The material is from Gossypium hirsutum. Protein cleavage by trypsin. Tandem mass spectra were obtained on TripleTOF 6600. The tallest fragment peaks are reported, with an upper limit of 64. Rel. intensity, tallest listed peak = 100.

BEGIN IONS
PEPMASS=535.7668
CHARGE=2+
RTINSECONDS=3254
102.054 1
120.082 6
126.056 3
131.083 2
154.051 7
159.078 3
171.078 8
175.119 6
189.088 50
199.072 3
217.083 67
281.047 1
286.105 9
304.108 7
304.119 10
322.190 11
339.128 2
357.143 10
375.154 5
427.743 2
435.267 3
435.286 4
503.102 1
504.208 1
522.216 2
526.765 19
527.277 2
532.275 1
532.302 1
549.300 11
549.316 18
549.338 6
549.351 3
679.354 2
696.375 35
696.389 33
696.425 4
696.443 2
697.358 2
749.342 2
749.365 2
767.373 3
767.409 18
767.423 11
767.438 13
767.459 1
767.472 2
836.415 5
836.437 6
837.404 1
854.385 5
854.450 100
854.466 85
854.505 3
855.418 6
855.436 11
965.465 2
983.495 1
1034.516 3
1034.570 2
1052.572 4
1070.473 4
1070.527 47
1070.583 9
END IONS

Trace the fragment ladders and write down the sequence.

With a charge of 2+, the precursor at m/z 535.7668 amounts to 1069.519 Da as a neutral molecule.

With water plus a proton (19.018) as the starting point, the y ladder from the C-terminus reads:
y1 175.119: +156.101 = R
y2 322.190: +147.071 = F
y3 435.267: +113.077 = L/I
y4 549.316: +114.049 = N
y5 696.389: +147.073 = F
y6 767.423: +71.034 = A
y7 854.450: +87.027 = S
y8 983.495: +129.045 = E
Beyond the last y ion, up to the whole peptide (MH+): 87.03 = S

b fragments, read from the N-terminus, starting with one proton (1.007):
b2 217.083: +216.076 = perhaps D + T, or E + S (order unknown)
b3 304.119: +87.036 = S
b4 375.154: +71.035 = A
b5 522.216: +147.062 = F
b7 749.342: +227.126 = perhaps A + R, or L/I + N, or Q + V (order unknown)
Difference between MH+ less water and the last b ion: 303.17 = perhaps F + R (order unknown)

This spectrum was matched to SESAFNLFR, which has a computed mass of 1069.519 Da. The steps do not tell L from I, so the letters chosen there are not shown by the ladders.

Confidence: near certain
Peak assignments: 102.054 imm(E) | 120.082 imm(F) | 131.083 SA-CO internal | 159.078 SA internal | 175.119 y1 | 189.088 a2 | 199.072 b2-H2O | 217.083 b2 | 286.105 b3-H2O | 304.119 b3 | 322.190 y2 | 357.143 b4-H2O | 375.154 b4 | 435.267 y3 | 504.208 b5-H2O | 522.216 b5 | 526.765 precursor-H2O(2+) | 549.316 y4 | 679.354 y5-NH3 | 696.389 y5 | 749.342 b7 | 767.423 y6 | 836.437 y7-H2O | 854.450 y7 | 965.465 y8-H2O | 983.495 y8 | 1070.527 precursor